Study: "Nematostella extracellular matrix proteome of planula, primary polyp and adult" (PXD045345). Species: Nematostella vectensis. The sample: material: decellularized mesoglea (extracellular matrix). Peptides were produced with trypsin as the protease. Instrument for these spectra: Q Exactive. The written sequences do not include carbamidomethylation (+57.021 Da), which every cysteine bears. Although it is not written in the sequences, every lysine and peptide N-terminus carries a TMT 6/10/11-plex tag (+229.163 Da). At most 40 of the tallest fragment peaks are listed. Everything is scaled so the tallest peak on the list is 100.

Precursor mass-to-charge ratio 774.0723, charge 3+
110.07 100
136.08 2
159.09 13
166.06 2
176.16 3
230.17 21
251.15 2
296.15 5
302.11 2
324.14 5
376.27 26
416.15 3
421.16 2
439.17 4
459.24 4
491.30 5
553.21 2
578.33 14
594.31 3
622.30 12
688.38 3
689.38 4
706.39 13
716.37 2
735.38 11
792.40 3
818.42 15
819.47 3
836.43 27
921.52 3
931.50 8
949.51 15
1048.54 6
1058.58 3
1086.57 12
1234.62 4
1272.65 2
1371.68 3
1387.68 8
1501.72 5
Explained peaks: y_1 at 376.27, y_2 at 491.30, y_3 at 578.33, y_4 at 706.39, y_5 at 819.47, y_7 at 1048.54, y_8 at 1234.62, y_9 at 1371.68, b_2 at 459.24, b_3 at 622.30, b_4 at 735.38, b_5 at 836.43, b_6 at 949.51, b_7 at 1086.57, b_8 at 1272.65, b_9 at 1387.68, b_10 at 1501.72, y_4-H2O at 688.38, b_5-H2O at 818.42, a_3 at 594.31, a_6 at 921.52, a_7 at 1058.58, int(IH) at 251.15, int(HW-CO) at 296.15, int(WD) at 302.11, int(HW) at 324.14, int(WDN) at 416.15, int(HWD) at 439.17, int(HWDN) at 553.21, immonium H at 110.07, immonium Y at 136.08, immonium W at 159.09, cleaved tag at 230.17
Top hit: DNYITIHWDNIQSDK, 99%
Precursor error: +2.1 ppm; Explained intensity: 94%; Backbone bonds with an ion: 13 of 14